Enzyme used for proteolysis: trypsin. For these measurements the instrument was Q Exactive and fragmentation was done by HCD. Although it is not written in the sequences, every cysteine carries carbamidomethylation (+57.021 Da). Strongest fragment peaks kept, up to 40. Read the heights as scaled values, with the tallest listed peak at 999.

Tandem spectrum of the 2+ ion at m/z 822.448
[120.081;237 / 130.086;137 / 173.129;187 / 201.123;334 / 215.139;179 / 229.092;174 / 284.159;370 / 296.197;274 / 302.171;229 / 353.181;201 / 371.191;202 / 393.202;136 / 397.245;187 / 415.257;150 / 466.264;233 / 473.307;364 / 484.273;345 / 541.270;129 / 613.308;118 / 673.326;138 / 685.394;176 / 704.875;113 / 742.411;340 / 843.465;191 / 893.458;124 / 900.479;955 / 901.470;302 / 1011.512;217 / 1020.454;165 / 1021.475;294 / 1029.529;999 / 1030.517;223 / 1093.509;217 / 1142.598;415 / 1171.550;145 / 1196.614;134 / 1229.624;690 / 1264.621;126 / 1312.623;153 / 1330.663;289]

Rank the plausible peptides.
LSLTSIEGTGPDGGIVK
Confidence: confident
Not ruled out: none

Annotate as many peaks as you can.
473.307 is y5, 685.394 is y7, 742.411 is y8, 843.465 is y9, 900.479 is y10, 1029.529 is y11, 1142.598 is y12, 1229.624 is y13, 1330.663 is y14, 201.123 is b2, 415.257 is b4, 130.086 is y1-17, 1011.512 is y11-18, 296.197 is b3-18, 397.245 is b4-18, 484.273 is b5-18, 173.129 is a2, 215.139 is internal-LT, 284.159 is internal-SLT-18, 302.171 is internal-SLT